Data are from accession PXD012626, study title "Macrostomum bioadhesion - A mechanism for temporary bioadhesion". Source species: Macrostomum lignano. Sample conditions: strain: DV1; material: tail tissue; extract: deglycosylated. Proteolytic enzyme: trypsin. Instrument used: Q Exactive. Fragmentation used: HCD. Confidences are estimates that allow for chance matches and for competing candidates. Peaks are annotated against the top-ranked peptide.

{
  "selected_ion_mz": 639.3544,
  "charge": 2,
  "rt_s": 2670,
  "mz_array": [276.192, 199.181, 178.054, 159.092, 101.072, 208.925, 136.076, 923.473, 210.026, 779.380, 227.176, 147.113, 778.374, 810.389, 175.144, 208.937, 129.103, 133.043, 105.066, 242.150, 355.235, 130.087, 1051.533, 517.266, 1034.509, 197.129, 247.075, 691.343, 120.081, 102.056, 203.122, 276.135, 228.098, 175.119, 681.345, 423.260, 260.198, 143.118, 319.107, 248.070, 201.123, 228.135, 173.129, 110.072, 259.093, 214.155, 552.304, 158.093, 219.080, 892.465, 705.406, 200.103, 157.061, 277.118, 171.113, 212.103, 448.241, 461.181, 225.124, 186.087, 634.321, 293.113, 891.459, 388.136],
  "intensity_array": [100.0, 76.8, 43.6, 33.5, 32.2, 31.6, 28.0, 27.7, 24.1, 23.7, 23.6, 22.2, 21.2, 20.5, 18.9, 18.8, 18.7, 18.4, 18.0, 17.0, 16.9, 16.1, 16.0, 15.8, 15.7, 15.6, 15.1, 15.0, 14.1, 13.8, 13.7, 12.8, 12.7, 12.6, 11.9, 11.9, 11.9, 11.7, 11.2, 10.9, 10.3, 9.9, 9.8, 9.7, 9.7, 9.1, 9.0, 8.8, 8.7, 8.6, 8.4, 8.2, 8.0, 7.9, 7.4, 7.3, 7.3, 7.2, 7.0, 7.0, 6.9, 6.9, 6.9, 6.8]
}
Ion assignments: y1 at 147.113, y2 at 260.198, y3 at 423.260, y4 at 552.304, y5 at 681.345, y6 at 810.389, y7 at 923.473, y8 at 1051.533, b2 at 227.176, b3 at 355.235, y1-H2O at 129.103, y1-NH3 at 130.087, y8-NH3 at 1034.509, y8-H2O(2+) at 517.266, a2 at 199.181, internal EEE at 388.136, immonium Q at 101.072, immonium E at 102.056, immonium Y at 136.076
Best match: LLQLEEEYIK, probability 0.99
PTMs: none
Elemental formula: C59H96N12O19
Calculated mass: 1276.6915 Da
Precursor error: +2.2 ppm
Explained intensity: 36%
Bond coverage: 8 of 9
Precursor neutral mass: 1276.694 Da